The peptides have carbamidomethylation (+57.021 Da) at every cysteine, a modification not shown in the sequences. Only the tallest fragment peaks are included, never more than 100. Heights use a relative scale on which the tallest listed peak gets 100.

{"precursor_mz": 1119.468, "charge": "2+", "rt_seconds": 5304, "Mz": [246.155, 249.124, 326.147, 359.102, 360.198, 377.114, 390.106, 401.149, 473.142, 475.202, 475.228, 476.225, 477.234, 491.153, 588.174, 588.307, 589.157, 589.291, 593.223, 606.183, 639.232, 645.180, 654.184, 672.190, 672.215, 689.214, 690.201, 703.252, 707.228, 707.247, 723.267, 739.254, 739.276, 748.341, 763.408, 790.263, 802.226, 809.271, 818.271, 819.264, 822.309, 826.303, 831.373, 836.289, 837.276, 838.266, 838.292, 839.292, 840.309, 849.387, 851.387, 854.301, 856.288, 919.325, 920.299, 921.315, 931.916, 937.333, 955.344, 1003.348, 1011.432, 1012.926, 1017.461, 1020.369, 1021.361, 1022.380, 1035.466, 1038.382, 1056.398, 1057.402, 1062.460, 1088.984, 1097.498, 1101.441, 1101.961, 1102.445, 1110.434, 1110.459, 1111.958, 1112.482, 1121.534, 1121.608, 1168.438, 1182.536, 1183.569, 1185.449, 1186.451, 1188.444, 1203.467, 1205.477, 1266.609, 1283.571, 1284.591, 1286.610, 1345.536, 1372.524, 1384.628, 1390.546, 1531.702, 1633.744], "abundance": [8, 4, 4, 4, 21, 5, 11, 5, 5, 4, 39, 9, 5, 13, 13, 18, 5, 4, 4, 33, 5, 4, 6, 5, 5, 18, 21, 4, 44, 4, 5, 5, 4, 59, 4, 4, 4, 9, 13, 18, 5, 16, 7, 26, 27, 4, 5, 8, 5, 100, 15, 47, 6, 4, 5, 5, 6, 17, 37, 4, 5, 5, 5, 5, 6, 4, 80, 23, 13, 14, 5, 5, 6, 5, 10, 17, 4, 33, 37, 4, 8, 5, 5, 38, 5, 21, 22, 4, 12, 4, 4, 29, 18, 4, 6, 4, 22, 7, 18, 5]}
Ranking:
* DTCNDTFTTFWTCLDNAR, probability 0.99
Chemical formula: C94H136N26O34S2 | Share of listed intensity explained: 70% | Backbone bonds with an ion: 15 of 17 | Observed mass: 2236.921 Da | Order taken from the database: D1-T2, A17-R18
What each peak is: y7 at 849.387; y8 at 1035.466; y6 at 748.341; b7 at 854.301; b6 at 707.228; y4 at 475.228; y9 at 1182.536; b8 at 955.344; parent-H2O++ at 1110.459; b5 at 606.183; y10 at 1283.571; b7-NH3 at 837.276; b7-H2O at 836.289; b9-H2O at 1038.382; b10-NH3 at 1186.451; y11 at 1384.628; b6-NH3 at 690.201; y3 at 360.198; b10-H2O at 1185.449; y5 at 588.307; y12 at 1531.702; b6-H2O at 689.214; b8-H2O at 937.333; a7 at 826.303; b9 isotope at 1057.402; b4 at 491.153; b9 at 1056.398; b5-H2O at 588.174; b10 at 1203.467; int CND at 390.106; y2 at 246.155; y7-H2O at 831.373; y16++ at 1011.432; y8-H2O at 1017.461; b5-NH3 at 589.157; b3 at 377.114; b4-H2O at 473.142; b11-NH3 at 1372.524; int TF at 249.124; b3-H2O at 359.102

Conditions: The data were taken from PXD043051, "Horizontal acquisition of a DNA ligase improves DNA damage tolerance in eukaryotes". The sample material stems from Adineta vaga. Experimental condition: material: whole animal soluble protein extract. The peptides result from digestion with trypsin. What were the spectra measured on? timsTOF Pro.